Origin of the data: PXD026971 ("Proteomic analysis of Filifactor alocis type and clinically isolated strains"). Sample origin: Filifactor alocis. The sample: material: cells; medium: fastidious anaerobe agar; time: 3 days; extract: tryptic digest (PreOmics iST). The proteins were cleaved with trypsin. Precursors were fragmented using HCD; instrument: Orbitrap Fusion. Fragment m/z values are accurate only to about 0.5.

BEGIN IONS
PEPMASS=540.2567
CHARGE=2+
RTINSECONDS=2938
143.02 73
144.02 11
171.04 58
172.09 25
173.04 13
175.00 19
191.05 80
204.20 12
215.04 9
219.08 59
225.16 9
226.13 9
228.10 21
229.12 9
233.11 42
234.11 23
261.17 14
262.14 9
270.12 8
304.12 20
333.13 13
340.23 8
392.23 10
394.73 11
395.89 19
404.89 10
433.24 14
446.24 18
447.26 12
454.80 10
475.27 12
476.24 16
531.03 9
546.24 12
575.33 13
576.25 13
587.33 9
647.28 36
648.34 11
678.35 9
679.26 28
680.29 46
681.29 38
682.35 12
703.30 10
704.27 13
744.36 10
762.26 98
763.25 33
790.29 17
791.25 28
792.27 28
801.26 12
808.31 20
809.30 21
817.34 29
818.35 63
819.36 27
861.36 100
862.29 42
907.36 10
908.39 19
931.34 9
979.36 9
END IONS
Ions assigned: 175.00 [y(1) +R]; 304.12 [y(2) +E]; 433.24 [y(3) +E]; 546.24 [y(4) +I]; 647.28 [y(5) +T]; 762.26 [y(6) +D]; 861.36 [y(7) +V]; 219.08 [b(2) +SM]; 191.05 [a(2)]; 648.34 [y(5) isotope]; 763.25 [y(6) isotope]; 862.29 [y(7) isotope]
Interpretation: SMVDTIEER
Confidence: near certain, 99%
Intensity explained: 35%; Cleavages seen: 7 of 8; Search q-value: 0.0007; Species: Filifactor alocis; Precursor neutral mass: 1078.499 Da; Stretches of unproven order: S1-M2